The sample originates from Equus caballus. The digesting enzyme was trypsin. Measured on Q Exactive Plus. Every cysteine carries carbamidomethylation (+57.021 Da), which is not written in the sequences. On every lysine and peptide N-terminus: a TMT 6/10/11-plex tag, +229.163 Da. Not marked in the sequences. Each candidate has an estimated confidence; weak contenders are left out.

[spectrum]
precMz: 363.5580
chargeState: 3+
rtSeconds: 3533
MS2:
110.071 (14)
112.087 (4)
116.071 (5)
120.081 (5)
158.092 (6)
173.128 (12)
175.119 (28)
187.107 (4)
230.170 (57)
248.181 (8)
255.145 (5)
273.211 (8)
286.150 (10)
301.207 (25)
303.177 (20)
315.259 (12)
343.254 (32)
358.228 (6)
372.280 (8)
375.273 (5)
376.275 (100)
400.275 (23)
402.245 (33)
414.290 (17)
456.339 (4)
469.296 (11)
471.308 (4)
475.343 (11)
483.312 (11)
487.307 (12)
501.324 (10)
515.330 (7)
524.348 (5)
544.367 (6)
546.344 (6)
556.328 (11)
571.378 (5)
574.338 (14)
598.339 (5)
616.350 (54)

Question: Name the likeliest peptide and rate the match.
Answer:
1. AVSSLVQR: 99%

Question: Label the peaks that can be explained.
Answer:
112.087: imm R-NH3
158.092: y1-NH3
175.119: y1
230.170: tag ion
273.211: a1
286.150: y2-NH3
301.207: b1
303.177: y2
372.280: a2
400.275: b2
402.245: y3
469.296: b3-H2O
487.307: b3
515.330: y4
546.344: a4
556.328: b4-H2O
574.338: b4